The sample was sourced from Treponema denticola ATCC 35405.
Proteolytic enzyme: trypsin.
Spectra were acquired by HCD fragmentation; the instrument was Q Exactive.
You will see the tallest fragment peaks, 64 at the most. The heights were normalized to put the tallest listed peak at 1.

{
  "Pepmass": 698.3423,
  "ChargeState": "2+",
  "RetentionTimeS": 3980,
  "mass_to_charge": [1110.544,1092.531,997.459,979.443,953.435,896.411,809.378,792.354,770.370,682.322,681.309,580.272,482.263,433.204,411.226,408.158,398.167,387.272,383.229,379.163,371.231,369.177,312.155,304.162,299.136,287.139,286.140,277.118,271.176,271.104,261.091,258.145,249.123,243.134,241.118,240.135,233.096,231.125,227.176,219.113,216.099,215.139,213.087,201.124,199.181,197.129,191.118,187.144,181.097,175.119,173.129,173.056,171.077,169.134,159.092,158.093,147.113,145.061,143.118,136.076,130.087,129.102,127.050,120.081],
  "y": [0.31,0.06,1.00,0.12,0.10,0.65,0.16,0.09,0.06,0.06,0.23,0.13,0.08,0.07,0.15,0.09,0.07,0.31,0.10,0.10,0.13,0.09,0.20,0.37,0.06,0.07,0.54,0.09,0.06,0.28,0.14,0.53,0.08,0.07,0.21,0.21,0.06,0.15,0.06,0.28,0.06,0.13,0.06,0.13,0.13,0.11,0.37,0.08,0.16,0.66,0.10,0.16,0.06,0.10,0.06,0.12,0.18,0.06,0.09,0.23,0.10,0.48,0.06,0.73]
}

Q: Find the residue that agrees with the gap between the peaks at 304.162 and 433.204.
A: The residue mass of glutamate (E) is 129.043, which matches the gap of 129.042.

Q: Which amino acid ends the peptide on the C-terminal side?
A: Arginine, written R.

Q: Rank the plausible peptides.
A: N[+0.9840]GLLTSQTFEER
ID confidence: 98%

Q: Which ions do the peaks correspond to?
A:
* 175.119 = y1
* 304.162 = y2
* 433.204 = y3
* 580.272 = y4
* 809.378 = y6
* 896.411 = y7
* 997.459 = y8
* 1110.544 = y9
* 173.056 = b2
* 286.140 = b3
* 1092.531 = b10
* 158.093 = y1-17
* 287.139 = y2-17
* 792.354 = y6-17
* 979.443 = y8-18
* 482.263 = b5-18
* 145.061 = a2
* 258.145 = a3
* 187.144 = int. LT-28
* 197.129 = int. LT-18
* 199.181 = int. LL-28
* 215.139 = int. LT
* 216.099 = int. SQ
* 227.176 = int. LL
* 249.123 = int. TF
* 277.118 = int. FE
* 120.081 = immonium F

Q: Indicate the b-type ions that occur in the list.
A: b2, b3 and b10.

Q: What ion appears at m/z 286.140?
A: The annotation at m/z 286.140 is b3, which stands for the first 3 residues (NGL), charge 1+.